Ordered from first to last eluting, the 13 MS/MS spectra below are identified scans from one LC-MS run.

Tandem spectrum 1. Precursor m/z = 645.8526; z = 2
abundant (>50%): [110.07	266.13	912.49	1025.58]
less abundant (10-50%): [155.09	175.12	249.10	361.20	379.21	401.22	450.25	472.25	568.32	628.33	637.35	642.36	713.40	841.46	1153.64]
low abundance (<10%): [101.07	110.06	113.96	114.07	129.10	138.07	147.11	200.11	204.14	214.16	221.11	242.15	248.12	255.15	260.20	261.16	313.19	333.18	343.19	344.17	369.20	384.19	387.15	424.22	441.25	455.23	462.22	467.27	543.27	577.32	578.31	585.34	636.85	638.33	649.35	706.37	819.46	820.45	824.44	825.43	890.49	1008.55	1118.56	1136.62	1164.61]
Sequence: HQLAQAGLAPER
Confidence: confident, 99%
Close rivals: none
Molecular formula: C55H91N19O17 | Error: +5.1 ppm | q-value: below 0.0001 | Residues the ladder does not order: P10-E11
Peak assignments: {"y1": 175.12, "y3": 401.22, "y4": 472.25, "y5": 585.34, "y6": 642.36, "y7": 713.40, "y8": 841.46, "y9": 912.49, "y10": 1025.58, "y11": 1153.64, "y11^2": 577.32, "b2": 266.13, "b3": 379.21, "b4": 450.25, "b5": 578.31, "b6": 649.35, "b7": 706.37, "b8": 819.46, "b9": 890.49, "y3-NH3": 384.19, "y4-NH3": 455.23, "y5-NH3": 568.32, "y10-NH3": 1008.55, "b2-H2O": 248.12, "b2-NH3": 249.10, "b3-H2O": 361.20, "precursor-H2O^2": 636.85, "precursor-NH3^2": 637.35, "int(AQ)": 200.11, "int(QL-CO)": 214.16, "int(QL)": 242.15, "int(QLA)": 313.19, "int(QLAQ)": 441.25, "imm(Q)": 101.07, "imm(H)": 110.07}

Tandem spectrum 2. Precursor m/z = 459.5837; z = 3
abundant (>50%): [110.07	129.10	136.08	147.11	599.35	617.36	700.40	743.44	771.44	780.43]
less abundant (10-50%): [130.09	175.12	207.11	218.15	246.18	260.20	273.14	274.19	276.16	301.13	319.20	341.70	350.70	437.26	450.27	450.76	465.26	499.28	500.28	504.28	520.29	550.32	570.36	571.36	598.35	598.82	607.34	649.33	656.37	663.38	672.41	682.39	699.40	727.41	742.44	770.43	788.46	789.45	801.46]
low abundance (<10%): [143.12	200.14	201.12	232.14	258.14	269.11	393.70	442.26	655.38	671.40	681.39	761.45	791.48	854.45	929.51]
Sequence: YNGIQGNRVEVK
Confidence: confident, 99%
Close rivals: none
Molecular formula: C59H97N19O19 | Error: +6.1 ppm | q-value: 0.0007 | Residues the ladder does not order: G3-I4, G6-E10
Peak assignments: {"y1": 147.11, "y2": 246.18, "y7": 801.46, "y8": 929.51, "y8^2": 465.26, "y10^2": 550.32, "y11^2": 607.34, "y1-H2O": 129.10, "y1-NH3": 130.09, "y6-NH3": 727.41, "y11-NH3^2": 598.82, "imm(Y)": 136.08}
Probably co-isolated: RVWGVTAK, charge 2, m/z 458.77; its peaks: y2 218.15, y3 319.20, b3 442.26, b4 499.28, b5 598.35, b6 699.40, b7 770.43

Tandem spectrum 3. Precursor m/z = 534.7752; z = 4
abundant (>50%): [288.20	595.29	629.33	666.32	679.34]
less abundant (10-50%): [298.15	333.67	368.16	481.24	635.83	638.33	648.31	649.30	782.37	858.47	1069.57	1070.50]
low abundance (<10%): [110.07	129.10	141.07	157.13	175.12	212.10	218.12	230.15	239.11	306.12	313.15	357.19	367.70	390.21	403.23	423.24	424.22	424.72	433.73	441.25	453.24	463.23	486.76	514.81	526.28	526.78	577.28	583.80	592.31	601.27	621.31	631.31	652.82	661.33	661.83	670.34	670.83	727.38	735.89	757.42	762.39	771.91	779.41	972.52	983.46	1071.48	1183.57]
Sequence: HTELNALSSNPNTKPEDIR
Confidence: confident, 99%
Close rivals: none
Molecular formula: C89H146N28O33 | Error: +5.1 ppm | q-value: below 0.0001 | Residues the ladder does not order: H1-T2, P15-E16
Peak assignments: {"y1": 175.12, "y2": 288.20, "y3": 403.23, "y5": 629.33, "y6": 757.42, "y7": 858.47, "y8": 972.52, "y8^2": 486.76, "y9": 1069.57, "y9^3": 357.19, "y10^2": 592.31, "y11^2": 635.83, "y11^3": 424.22, "y12^2": 679.34, "y13^2": 735.89, "b2": 239.11, "b3": 368.16, "b4": 481.24, "b5": 595.29, "b5^2": 298.15, "b6": 666.32, "b6^2": 333.67, "b7": 779.41, "b7^2": 390.21, "b8^2": 433.73, "y9-H2O^2": 526.28, "y9-NH3^2": 526.78, "y10-NH3^2": 583.80, "y12-H2O^2": 670.34, "y12-NH3^2": 670.83, "b4-H2O": 463.23, "b5-H2O": 577.28, "b6-H2O": 648.31, "b8-H2O^2": 424.72, "a6": 638.33, "int(NP)": 212.10, "int(TK)": 230.15, "int(PNT)": 313.15, "int(PNTK)": 441.25, "imm(H)": 110.07}

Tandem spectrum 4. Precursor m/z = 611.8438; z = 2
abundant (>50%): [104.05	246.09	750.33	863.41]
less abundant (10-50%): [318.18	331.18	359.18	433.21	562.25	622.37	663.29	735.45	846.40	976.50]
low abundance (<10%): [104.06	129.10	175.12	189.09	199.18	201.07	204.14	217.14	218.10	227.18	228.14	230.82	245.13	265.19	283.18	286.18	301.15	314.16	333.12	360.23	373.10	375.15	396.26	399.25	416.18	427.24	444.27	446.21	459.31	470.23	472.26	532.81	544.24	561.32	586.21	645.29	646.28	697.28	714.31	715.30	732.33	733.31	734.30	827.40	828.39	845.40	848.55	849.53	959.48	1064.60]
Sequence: TGSELIYVGKR
Confidence: probable, 90%
Close rivals: none
Molecular formula: C54H91N15O17 | Error: +1.1 ppm | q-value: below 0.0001 | Residues the ladder does not order: S3-E4, G9-K10
Peak assignments: {"y1": 175.12, "y3": 360.23, "y4": 459.31, "y5": 622.37, "y6": 735.45, "y7": 848.55, "y9": 1064.60, "y9^2": 532.81, "y10^2": 561.32, "b4": 375.15, "b5-H2O": 470.23}
Probably co-isolated: GGMILSTEDNGK, charge 2, m/z 611.30; its peaks: y2 204.14, b3 246.09, y3 318.18, b4 359.18, y4 433.21, b5 472.26, y5 562.25, y6 663.29, y7 750.33, y8 863.41, y9 976.50

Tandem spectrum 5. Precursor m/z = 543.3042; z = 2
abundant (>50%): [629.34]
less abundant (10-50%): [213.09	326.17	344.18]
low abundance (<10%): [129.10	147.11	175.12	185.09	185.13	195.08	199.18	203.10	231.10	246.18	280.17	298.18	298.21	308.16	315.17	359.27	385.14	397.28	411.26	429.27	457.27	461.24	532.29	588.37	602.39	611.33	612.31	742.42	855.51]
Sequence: ETLIPATANR
Confidence: confident, 99%
Close rivals: none
Molecular formula: C46H80N14O16 | Error: +5.7 ppm | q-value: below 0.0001 | Residues the ladder does not order: E1-T2, T7-N9
Peak assignments: {"y1": 175.12, "y4": 461.24, "y5": 532.29, "y6": 629.34, "y6^2": 315.17, "y7": 742.42, "y8": 855.51, "b2": 231.10, "b3": 344.18, "b4": 457.27, "y6-H2O": 611.33, "y6-NH3": 612.31, "b2-H2O": 213.09, "b3-H2O": 326.17, "a2": 203.10, "a4": 429.27}

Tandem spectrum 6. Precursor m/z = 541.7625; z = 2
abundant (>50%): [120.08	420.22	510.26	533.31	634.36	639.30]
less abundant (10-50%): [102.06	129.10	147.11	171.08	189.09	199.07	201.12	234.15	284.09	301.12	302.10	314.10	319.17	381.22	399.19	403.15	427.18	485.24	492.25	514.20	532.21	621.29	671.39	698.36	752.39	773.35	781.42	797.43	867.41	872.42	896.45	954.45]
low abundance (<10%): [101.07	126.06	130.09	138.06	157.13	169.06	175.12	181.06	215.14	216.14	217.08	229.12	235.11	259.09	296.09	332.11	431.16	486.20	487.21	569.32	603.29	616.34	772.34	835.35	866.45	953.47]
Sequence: EGDFTLTSGR
Confidence: confident, 99%
Close rivals: none
Molecular formula: C45H71N13O18 | Error: +5.9 ppm | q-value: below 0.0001 | Residues the ladder does not order: S8-G9
Peak assignments: {"y1": 175.12, "y3": 319.17, "y4": 420.22, "y5": 533.31, "y6": 634.36, "y7": 781.42, "y8": 896.45, "y9": 953.47, "b3": 302.10, "y6-H2O": 616.34, "b2-H2O": 169.06, "b3-H2O": 284.09, "b4-H2O": 431.16, "b5-H2O": 532.21, "a1": 102.06, "imm(F)": 120.08}

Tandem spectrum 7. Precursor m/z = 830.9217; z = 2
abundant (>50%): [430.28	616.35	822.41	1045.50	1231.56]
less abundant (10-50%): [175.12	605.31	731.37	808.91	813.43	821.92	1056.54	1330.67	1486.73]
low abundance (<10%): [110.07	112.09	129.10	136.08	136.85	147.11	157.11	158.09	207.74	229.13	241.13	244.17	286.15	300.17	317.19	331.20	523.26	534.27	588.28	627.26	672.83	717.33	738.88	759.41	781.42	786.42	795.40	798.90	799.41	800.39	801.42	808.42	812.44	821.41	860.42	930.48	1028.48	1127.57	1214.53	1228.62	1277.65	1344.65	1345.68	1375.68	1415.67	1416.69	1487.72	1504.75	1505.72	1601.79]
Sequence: REFTAPVEDADLAAR
Confidence: confident, 99%
Close rivals: none
Molecular formula: C71H113N21O25 | Error: +4.3 ppm | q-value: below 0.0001 | Residues the ladder does not order: P6-V7, A10-D11
Peak assignments: {"y1": 175.12, "y3": 317.19, "y4": 430.28, "y6": 616.35, "y7": 731.37, "y8": 860.42, "y10": 1056.54, "y11": 1127.57, "y12": 1228.62, "y13": 1375.68, "y14": 1504.75, "b2": 286.15, "b4": 534.27, "b5": 605.31, "b7": 801.42, "b8": 930.48, "b9": 1045.50, "b9^2": 523.26, "b11": 1231.56, "b12": 1344.65, "b12^2": 672.83, "b13": 1415.67, "b14": 1486.73, "y1-H2O": 157.11, "y1-NH3": 158.09, "y2-NH3": 229.13, "y3-NH3": 300.17, "y14-NH3": 1487.72, "b5-NH3": 588.28, "b9-NH3": 1028.48, "b11-NH3": 1214.53, "precursor-H2O^2": 821.92, "precursor-NH3^2": 822.41, "int(PVEDAD)": 627.26, "imm(R-NH3)": 112.09}

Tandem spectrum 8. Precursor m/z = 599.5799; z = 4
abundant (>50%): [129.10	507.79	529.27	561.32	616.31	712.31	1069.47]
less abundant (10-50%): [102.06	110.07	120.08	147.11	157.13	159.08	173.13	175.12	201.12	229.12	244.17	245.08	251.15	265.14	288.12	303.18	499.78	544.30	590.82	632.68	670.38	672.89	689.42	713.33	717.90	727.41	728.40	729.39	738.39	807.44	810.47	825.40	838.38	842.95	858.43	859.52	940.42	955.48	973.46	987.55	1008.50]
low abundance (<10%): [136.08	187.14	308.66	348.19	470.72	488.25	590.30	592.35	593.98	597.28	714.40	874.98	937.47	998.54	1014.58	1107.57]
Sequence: TGEVLFEGKPIHTMKPNEIVR
Confidence: confident, 99%
Close rivals: none
Molecular formula: C107H175N29O31S | Error: +7.3 ppm | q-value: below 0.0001 | Residues the ladder does not order: T1-G2, G8-K9, P10-H12, T13-K15, P16-V20
Peak assignments: {"y1": 175.12, "y6": 727.41, "y9^2": 544.30, "y12^2": 717.90, "y14^2": 810.47, "y15^2": 874.98, "y16^3": 632.68, "y17^3": 670.38, "b2": 159.08, "b3": 288.12, "imm(E)": 102.06, "imm(H)": 110.07, "imm(F)": 120.08}
Probably co-isolated: LHSMGADIDELSPEQR, charge 3, m/z 599.96; its peaks: b2 251.15, y2 303.18, y4 529.27, b6 597.28, y5 616.31, b7 712.31, y6 729.39, b8 825.40, y7 858.43, b9 940.42, y8 973.46, b10 1069.47

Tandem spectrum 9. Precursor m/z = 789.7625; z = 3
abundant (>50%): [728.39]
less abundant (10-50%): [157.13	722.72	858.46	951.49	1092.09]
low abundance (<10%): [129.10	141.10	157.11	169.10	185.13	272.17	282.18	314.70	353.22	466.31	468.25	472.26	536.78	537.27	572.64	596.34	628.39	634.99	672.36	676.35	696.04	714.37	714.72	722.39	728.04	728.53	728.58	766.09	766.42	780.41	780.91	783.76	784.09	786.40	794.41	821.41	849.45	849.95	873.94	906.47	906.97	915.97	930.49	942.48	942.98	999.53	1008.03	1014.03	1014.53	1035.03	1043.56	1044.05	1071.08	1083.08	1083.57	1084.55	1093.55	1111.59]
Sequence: ALPAIADKPFRDEWETVRPR
Confidence: confident, 99%
Close rivals: none
Molecular formula: C107H167N31O30 | Error: +6.8 ppm | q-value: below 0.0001 | Residues the ladder does not order: P9-D12, W14-E15, T16-R18, P19-R20
Peak assignments: {"y2": 272.17, "y5": 628.39, "y5^2": 314.70, "y7^2": 472.26, "y8^2": 536.78, "y12^2": 794.41, "y13^2": 858.46, "y14^2": 915.97, "y15^2": 951.49, "y16^2": 1008.03, "y17^2": 1043.56, "y17^3": 696.04, "y18^2": 1092.09, "y18^3": 728.39, "y19^3": 766.09, "b2": 185.13, "b3": 282.18, "b4": 353.22, "b5": 466.31, "y1-H2O": 157.11, "y13-H2O^2": 849.45, "y13-NH3^2": 849.95, "y14-H2O^2": 906.97, "y15-H2O^2": 942.48, "y15-NH3^2": 942.98, "y16-NH3^2": 999.53, "y17-NH3^2": 1035.03, "y18-NH3^2": 1083.57, "a2": 157.13, "precursor-H2O^3": 783.76, "precursor-NH3^3": 784.09, "int(PA-CO)": 141.10, "int(PA)": 169.10, "int(PAIAD)": 468.25, "int(PAIADK)": 596.34, "y19^3 isotope": 766.42, "y17^2 isotope": 1044.05}

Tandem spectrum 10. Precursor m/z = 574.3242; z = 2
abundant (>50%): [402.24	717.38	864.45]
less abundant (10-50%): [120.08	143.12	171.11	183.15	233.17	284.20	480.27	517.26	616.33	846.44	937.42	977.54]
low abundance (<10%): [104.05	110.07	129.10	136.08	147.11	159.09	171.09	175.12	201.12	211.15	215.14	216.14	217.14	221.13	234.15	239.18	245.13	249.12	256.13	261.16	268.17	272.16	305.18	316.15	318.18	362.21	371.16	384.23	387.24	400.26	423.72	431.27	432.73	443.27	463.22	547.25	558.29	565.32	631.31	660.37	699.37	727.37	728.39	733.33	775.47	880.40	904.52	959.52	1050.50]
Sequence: GLLFTVDPASK
Confidence: confident, 99%
Close rivals: none
Molecular formula: C53H86N12O16 | Error: +4.7 ppm | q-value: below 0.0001 | Residues the ladder does not order: G1-L2
Peak assignments: {"y1": 147.11, "y2": 234.15, "y3": 305.18, "y4": 402.24, "y5": 517.26, "y6": 616.33, "y7": 717.38, "y8": 864.45, "y8^2": 432.73, "y9": 977.54, "b2": 171.11, "b3": 284.20, "b4": 431.27, "y1-H2O": 129.10, "y2-H2O": 216.14, "y4-H2O": 384.23, "y7-H2O": 699.37, "y8-H2O": 846.44, "y8-H2O^2": 423.72, "y9-H2O": 959.52, "y9-H2O^2": 480.27, "a2": 143.12, "precursor-H2O^2": 565.32, "int(TV)": 201.12, "int(FT-CO)": 221.13, "int(LF-CO)": 233.17, "int(FT)": 249.12, "int(PAS)": 256.13, "int(LF)": 261.16, "int(TVD)": 316.15, "int(LFT)": 362.21, "int(DPAS)": 371.16, "int(FTVD)": 463.22, "imm(F)": 120.08}

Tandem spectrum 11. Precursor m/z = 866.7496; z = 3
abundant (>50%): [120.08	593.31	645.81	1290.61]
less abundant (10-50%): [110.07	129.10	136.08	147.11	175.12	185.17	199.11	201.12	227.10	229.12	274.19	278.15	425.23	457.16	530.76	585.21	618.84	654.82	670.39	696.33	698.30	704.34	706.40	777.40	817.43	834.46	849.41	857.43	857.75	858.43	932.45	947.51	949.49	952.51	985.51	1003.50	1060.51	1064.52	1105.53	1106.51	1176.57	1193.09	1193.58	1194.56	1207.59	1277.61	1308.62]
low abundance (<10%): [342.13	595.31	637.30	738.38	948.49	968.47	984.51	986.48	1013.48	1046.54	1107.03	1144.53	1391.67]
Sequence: VEQKFNADAGFTPEDDQLPAFMK
Confidence: confident, 99%
Close rivals: none
Molecular formula: C116H172N28O38S | Error: +6.2 ppm | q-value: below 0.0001 | Residues the ladder does not order: V1-E2, Q3-A7, P13-E14, P19-A20
Peak assignments: {"y1": 147.11, "y2": 278.15, "y3": 425.23, "y5": 593.31, "y6": 706.40, "y7": 834.46, "y8": 949.49, "y9": 1064.52, "y11": 1290.61, "y11^2": 645.81, "y12": 1391.67, "y12^2": 696.33, "b2": 229.12, "b7": 817.43, "b8": 932.45, "b9": 1003.50, "b10": 1060.51, "b10^2": 530.76, "b11": 1207.59, "b12": 1308.62, "b12^2": 654.82, "y1-H2O": 129.10, "y11-NH3^2": 637.30, "y21-H2O^2": 1176.57, "b9-NH3": 986.48, "a2": 201.12, "int(TP)": 199.11, "int(PE)": 227.10, "int(PED)": 342.13, "int(PEDDQL)": 698.30, "imm(F)": 120.08}

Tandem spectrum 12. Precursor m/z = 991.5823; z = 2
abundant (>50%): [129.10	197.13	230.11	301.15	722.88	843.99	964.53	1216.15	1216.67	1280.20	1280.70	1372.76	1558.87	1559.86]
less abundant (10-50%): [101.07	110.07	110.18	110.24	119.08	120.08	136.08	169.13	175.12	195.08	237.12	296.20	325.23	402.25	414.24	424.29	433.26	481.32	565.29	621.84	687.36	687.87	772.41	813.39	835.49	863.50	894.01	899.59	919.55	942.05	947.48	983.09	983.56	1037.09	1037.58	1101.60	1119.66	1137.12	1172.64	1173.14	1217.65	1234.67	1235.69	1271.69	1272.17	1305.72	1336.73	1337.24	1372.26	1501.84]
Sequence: VPVKGPVADSLYQLIGGLR
Confidence: confident, 99%
Close rivals: none
Molecular formula: C91H152N24O25 | Error: +7.1 ppm | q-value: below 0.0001 | Residues the ladder does not order: P6-V7, S10-L11, Y12-I15, G16-L18
Peak assignments: {"y1": 175.12, "y4": 402.25, "y8": 919.55, "y10": 1119.66, "y11": 1234.67, "y12": 1305.72, "y14": 1501.84, "y15": 1558.87, "y16^2": 843.99, "y18^2": 942.05, "b2": 197.13, "b3": 296.20, "b4": 424.29, "b5": 481.32, "b9": 863.50, "y11-H2O": 1216.67, "y11-NH3": 1217.65, "b13-H2O": 1336.73, "a2": 169.13, "int(PVK)": 325.23, "imm(Q)": 101.07, "imm(Y)": 136.08, "y15 isotope": 1559.86}

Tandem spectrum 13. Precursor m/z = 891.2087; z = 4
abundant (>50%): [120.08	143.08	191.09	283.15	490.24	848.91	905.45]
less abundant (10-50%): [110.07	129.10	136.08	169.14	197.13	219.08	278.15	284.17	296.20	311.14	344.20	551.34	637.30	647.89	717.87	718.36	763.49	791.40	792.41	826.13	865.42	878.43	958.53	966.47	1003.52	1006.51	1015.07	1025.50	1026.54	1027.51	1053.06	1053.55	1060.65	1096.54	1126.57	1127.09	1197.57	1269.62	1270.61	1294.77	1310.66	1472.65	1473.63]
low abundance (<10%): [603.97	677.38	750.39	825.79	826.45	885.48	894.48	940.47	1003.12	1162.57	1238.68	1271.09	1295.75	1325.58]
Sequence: RGDGVDAAHVITNQFDIPVVFLTAFSDEATLSR
Confidence: probable, 90%
Close rivals: none
Molecular formula: C158H245N43O51 | Error: +4.4 ppm | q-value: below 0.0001 | Residues the ladder does not order: R1-V5, D6-Q14, F15-D16, P18-V19, D27-R33
Peak assignments: {"y7": 791.40, "y8": 878.43, "y9": 1025.50, "y10": 1096.54, "y11": 1197.57, "y12": 1310.66, "y28^3": 1026.54, "b14^2": 717.87, "b16^2": 848.91, "b17^2": 905.45, "b17^3": 603.97, "b19^2": 1003.52, "b20^2": 1053.06, "int(PVV)": 296.20, "imm(H)": 110.07, "imm(F)": 120.08}

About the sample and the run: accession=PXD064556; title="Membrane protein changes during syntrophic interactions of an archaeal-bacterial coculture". Organisms in this study: Nitratidesulfovibrio vulgaris str. Hildenborough and Methanococcus maripaludis S2. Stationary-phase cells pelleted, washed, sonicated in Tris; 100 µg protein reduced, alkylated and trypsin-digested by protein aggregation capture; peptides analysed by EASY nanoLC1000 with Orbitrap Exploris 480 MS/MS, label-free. Sample details: material: whole cells; medium: CCMA medium, anaerobic, 37 °C; time: stationary phase. For digestion, trypsin was used. Instrument: Orbitrap Exploris 480 (fragmentation by HCD).